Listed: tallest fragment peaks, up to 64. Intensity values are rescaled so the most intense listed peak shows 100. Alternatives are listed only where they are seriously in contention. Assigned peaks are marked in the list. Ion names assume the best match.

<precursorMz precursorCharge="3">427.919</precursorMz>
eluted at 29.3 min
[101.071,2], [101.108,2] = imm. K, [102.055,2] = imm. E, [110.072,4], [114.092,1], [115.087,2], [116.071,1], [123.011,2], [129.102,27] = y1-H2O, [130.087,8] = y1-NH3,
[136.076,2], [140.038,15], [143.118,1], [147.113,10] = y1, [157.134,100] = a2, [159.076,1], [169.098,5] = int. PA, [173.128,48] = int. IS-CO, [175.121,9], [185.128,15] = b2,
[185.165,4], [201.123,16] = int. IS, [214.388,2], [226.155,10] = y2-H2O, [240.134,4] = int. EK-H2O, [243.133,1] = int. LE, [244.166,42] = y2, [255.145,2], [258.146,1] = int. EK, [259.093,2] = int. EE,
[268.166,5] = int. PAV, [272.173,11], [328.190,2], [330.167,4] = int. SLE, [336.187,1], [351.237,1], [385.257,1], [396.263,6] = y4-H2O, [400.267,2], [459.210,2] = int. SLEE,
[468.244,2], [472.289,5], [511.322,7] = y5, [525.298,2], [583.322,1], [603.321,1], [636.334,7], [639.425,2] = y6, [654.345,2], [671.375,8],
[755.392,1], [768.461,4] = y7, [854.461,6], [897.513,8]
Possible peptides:
1) AISLEEKPAVPK: 99%
Intensity explained: 75%; Bonds covered: 6 of 11; Measured neutral mass: 1280.735 Da; Order not fixed by the main ion series: A1-I2, S3-E5, P8-V10

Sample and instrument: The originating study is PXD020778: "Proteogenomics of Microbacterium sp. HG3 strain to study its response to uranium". The material is from Microbacterium sp. Sample conditions: strain: HG3. The protease here was trypsin. Instrument used: Q Exactive HF.